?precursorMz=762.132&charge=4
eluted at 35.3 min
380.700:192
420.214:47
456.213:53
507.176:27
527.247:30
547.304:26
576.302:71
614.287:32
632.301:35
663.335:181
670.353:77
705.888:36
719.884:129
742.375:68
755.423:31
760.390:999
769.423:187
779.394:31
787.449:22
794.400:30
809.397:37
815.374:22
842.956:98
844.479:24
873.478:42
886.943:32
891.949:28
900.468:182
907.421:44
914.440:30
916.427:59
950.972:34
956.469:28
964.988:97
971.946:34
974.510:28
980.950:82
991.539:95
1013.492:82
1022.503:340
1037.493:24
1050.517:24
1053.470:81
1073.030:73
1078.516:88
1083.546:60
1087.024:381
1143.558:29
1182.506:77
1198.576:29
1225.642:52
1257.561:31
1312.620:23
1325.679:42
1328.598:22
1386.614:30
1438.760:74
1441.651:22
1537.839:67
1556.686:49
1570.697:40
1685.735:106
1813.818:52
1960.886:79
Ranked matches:
1. IVFKNNAGFPHNVVFDEDEIPSGVDASK	99%
Mods: none
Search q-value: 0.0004
Residues whose order the peaks leave open: I1-N5, N6-A7, P10-H11, G23-V24, A26-K28
Annotation:
- y8 2+, 380.700
- y4, 420.214
- internal PSGVD, 456.213
- internal FDED, 507.176
- internal PSGVDA, 527.247
- internal PHNVV, 547.304
- y6, 576.302
- y7, 663.335
- b12 2+, 670.353
- b13 2+, 719.884
- y8-H2O, 742.375
- y8, 760.390
- b14 2+, 769.423
- b7, 787.449
- y23 3+, 815.374
- b15 2+, 842.956
- b8, 844.479
- y9, 873.478
- b16-NH3 2+, 891.949
- b16 2+, 900.468
- b25 3+, 914.440
- b17-NH3 2+, 956.469
- b17 2+, 964.988
- b9-NH3, 974.510
- b9, 991.539
- b18-H2O 2+, 1013.492
- b18 2+, 1022.503
- b19-NH3 2+, 1078.516
- b19 2+, 1087.024
- b20 2+, 1143.558
- b11, 1225.642
- b13, 1438.760
- b14, 1537.839

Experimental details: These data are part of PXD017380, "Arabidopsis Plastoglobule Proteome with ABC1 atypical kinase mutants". This one is from Arabidopsis thaliana. Sample details: strain: Col-0; time: 2.5 weeks growth; medium: soil, 16 hour photoperiod. The peptides come from proteins digested with trypsin. Spectra from Q Exactive.